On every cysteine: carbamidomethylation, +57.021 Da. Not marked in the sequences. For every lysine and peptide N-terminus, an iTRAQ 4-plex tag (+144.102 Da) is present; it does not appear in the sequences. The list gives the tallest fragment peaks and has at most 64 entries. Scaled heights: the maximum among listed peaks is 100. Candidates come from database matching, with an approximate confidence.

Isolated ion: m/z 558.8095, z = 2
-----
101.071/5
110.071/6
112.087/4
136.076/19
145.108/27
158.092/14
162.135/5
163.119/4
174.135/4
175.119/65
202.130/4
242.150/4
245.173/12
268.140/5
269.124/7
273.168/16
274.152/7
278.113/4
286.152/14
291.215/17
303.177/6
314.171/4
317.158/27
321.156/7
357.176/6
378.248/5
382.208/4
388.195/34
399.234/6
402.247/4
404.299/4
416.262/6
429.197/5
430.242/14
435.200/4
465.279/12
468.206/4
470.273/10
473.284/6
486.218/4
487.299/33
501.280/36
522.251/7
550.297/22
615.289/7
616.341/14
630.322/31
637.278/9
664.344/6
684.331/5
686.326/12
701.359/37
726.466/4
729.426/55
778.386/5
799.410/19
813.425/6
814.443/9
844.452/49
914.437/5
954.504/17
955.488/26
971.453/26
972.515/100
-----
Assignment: QDLEALQR
Probability: 99%
PTMs: only the fixed ones; Error: -1.1 ppm; From protein: Prominin-2 (Prom2, Q3UUY6); Measured neutral mass: 1115.604 Da; Stretches of unproven order: none
Peaks accounted for: 101.071 Q immonium | 112.087 R-NH3 immonium | 145.108 tag ion | 158.092 y1-NH3 | 175.119 y1 | 242.150 LQ internal | 245.173 a1 | 273.168 b1 | 286.152 y2-NH3 | 303.177 y2 | 314.171 LEA internal | 388.195 b2 | 399.234 y3-NH3 | 416.262 y3 | 429.197 DLEA internal | 470.273 y4-NH3 | 473.284 a3 | 487.299 y4 | 501.280 b3 | 550.297 parent-NH3(2+) | 616.341 y5 | 630.322 b4 | 684.331 b5-NH3 | 701.359 b5 | 729.426 y6 | 814.443 b6 | 844.452 y7

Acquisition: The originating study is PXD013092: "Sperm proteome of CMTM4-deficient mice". The analysed material came from Mus musculus. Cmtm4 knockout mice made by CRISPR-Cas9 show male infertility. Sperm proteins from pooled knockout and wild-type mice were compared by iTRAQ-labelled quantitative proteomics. Experimental condition: material: sperm; itraq mix: Cmtm4 knockout and wild type. Protease for the digest: trypsin. The measurements were made on Q Exactive.